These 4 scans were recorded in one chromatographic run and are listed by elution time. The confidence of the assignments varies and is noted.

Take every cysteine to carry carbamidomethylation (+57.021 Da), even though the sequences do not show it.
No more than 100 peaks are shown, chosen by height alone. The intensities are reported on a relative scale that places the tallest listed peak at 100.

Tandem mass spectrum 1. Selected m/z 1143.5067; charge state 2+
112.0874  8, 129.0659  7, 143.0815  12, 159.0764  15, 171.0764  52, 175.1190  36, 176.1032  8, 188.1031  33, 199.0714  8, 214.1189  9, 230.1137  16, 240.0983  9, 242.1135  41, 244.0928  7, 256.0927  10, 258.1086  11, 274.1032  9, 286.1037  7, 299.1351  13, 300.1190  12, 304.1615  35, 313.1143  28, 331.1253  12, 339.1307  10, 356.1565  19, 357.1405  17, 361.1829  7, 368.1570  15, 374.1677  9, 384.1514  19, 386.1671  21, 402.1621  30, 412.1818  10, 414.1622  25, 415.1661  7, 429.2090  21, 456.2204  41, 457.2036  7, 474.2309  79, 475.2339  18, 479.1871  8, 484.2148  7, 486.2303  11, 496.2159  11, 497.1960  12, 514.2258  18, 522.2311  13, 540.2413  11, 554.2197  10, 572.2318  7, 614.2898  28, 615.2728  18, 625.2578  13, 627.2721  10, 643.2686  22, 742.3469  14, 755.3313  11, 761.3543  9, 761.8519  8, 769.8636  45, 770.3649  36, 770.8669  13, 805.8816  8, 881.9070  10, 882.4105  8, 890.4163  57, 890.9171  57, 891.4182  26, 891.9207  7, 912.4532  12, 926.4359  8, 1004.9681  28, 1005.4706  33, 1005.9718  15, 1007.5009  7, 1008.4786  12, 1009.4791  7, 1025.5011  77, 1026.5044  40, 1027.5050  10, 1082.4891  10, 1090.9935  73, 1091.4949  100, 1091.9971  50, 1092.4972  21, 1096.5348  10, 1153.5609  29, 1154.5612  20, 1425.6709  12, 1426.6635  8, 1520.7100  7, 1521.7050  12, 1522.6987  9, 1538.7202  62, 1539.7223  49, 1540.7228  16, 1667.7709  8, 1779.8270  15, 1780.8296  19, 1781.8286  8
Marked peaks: none
Candidate: no confident match
Precursor neutral mass: 2284.999 Da

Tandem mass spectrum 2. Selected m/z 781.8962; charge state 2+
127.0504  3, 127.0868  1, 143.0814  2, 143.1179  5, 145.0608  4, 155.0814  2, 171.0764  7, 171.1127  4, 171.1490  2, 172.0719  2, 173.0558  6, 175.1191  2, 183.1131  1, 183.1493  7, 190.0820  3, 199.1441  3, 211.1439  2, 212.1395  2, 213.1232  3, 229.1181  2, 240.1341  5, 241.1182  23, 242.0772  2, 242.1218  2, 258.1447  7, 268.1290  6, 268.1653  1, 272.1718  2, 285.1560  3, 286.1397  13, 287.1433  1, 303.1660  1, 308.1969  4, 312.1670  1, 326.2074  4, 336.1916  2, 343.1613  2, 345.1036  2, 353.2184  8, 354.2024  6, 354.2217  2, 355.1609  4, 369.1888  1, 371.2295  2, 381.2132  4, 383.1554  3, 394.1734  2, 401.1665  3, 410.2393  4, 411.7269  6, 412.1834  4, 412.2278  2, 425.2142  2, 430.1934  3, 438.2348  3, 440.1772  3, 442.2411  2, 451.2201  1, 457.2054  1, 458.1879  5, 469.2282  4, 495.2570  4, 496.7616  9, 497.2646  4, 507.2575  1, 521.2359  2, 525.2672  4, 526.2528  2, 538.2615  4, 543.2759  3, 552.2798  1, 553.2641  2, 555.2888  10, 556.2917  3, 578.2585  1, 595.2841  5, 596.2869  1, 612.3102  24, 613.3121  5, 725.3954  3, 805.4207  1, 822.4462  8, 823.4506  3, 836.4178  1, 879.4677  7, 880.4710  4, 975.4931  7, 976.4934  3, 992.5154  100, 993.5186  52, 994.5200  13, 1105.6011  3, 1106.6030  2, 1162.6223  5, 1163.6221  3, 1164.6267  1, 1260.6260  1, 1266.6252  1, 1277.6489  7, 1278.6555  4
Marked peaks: none
Candidate: unidentified
Precursor neutral mass: 1561.778 Da

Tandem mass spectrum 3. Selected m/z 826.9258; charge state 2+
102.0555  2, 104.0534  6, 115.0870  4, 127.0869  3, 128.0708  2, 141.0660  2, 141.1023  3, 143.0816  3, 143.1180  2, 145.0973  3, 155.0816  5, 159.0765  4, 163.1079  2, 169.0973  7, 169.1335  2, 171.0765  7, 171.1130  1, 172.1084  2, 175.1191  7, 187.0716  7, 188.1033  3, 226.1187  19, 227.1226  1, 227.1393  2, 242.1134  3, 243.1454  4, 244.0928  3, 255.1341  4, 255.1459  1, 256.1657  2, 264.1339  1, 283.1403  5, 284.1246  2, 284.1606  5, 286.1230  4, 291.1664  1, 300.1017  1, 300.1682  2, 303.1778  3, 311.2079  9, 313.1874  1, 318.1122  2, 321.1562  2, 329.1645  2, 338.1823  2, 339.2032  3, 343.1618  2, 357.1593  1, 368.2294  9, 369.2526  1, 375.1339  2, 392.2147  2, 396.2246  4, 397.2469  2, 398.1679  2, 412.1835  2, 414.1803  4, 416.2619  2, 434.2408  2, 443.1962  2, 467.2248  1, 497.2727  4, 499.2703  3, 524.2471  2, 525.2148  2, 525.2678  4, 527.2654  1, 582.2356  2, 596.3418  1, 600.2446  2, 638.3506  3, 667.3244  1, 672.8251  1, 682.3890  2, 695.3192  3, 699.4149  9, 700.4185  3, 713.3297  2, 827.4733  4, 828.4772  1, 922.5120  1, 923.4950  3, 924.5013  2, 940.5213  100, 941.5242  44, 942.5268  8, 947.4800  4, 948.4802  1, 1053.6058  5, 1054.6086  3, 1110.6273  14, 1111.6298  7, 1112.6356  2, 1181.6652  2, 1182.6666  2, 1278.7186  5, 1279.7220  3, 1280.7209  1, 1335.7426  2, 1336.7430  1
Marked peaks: none
Candidate: no confident match
Precursor neutral mass: 1651.837 Da

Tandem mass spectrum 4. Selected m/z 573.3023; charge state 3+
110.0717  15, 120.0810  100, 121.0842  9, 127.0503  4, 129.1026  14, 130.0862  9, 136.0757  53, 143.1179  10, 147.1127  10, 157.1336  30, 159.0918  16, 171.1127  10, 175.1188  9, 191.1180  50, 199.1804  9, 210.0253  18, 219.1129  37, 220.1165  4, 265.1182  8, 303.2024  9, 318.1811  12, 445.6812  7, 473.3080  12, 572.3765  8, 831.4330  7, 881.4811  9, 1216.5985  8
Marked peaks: none
Candidate: unassigned
Precursor neutral mass: 1716.885 Da

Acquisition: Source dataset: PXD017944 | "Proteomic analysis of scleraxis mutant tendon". Organism: Mus musculus. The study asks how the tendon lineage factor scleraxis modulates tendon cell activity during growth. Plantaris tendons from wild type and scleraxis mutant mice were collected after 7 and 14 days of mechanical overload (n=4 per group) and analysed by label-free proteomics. Recorded for this sample: material: plantaris tendon; genotype: scleraxis mutant; treatment: mechanical overload; time: 7 days overload; extract: 4 M guanidine-HCl soluble fraction. Proteolysis was carried out with trypsin. Data acquired on Q Exactive.